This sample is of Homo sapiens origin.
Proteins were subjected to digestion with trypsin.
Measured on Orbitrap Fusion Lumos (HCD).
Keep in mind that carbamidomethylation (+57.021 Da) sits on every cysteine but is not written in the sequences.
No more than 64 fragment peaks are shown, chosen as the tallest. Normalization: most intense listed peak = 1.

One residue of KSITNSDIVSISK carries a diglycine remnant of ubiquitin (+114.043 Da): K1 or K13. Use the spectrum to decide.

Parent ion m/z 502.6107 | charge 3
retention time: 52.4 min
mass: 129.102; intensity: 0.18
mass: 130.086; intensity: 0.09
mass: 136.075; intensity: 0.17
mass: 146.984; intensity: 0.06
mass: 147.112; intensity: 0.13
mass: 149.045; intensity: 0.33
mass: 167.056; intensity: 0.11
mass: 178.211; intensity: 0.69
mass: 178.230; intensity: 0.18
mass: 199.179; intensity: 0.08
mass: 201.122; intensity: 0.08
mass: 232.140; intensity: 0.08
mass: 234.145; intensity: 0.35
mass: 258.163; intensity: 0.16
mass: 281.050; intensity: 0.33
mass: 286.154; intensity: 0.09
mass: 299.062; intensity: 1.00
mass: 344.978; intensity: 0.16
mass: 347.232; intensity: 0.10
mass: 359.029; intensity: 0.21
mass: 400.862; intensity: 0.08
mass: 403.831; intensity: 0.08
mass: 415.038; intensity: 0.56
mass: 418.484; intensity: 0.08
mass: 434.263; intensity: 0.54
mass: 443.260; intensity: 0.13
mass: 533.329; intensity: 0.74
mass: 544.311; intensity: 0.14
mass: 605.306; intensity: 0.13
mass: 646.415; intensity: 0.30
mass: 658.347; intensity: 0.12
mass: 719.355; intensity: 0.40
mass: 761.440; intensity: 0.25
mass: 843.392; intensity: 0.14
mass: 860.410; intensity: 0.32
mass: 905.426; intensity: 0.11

The site turns out to be K1: K[+114.0429]SITNSDIVSISK. Evidence: y2 at 234.145, y4 at 434.263 and y5 at 533.329. Fits K1. Does not fit K13.

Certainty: high, 99%
Peaks accounted for: y1-H2O 129.10, y1-NH3 130.09, y1 147.11, SI internal 201.12, y2 234.15, y5-H2O 2+ 258.16, y3 347.23, y4 434.26, b3 443.26, y5 533.33, b4 544.31, y6 646.42, b5 658.35, y7 761.44, b7-NH3 843.39, b7 860.41